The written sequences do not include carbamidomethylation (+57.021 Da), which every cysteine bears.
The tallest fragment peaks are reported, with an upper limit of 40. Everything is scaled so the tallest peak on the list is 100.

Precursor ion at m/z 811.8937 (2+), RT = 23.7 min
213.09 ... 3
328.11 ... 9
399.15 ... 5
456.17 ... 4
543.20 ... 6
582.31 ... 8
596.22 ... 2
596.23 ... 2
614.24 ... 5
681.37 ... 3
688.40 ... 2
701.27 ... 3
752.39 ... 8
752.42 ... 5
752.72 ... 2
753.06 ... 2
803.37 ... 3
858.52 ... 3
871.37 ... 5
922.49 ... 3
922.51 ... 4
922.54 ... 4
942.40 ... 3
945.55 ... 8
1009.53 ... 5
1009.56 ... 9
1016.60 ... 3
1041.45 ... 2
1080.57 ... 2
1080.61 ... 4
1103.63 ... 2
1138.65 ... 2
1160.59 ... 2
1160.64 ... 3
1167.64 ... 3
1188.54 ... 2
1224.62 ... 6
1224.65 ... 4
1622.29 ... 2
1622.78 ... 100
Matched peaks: 582.31 [y4] | 681.37 [y5] | 752.42 [y6] | 922.51 [y8] | 1009.56 [y9] | 1080.57 [y10] | 1167.64 [y11] | 1224.65 [y12] | 213.09 [b2] | 328.11 [b3] | 399.15 [b4] | 456.17 [b5] | 543.20 [b6] | 614.24 [b7] | 701.27 [b8] | 871.37 [b10] | 942.40 [b11] | 1041.45 [b12] | 1188.54 [b13] | 858.52 [y8-CH4SO] | 945.55 [y9-CH4SO] | 1016.60 [y10-CH4SO] | 1103.63 [y11-CH4SO] | 1160.64 [y12-CH4SO] | 596.23 [b7-H2O] | 803.37 [prec-NH3 2+] | 1622.78 [prec]
Peptide candidates:
1. DPDAGSASGLAVFLM(+15.99)R	0.98
Mods: oxidation on M15; Elemental formula: C69H111N19O24S; Calculated monoisotopic mass: 1621.7770 Da; Error: -2.6 ppm; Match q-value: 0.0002; Precursor neutral mass: 1621.773 Da; Order not fixed by the main ion series: D1-P2, G9-L10, L14-R16

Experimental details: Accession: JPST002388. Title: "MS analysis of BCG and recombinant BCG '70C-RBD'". Conditions of this sample: organism: Mycobacterium bovis BCG; medium: Sauton medium; extract: SDS-PAGE gel band, in-gel trypsin digest. The digestion used trypsin. Recorded on TripleTOF 5600.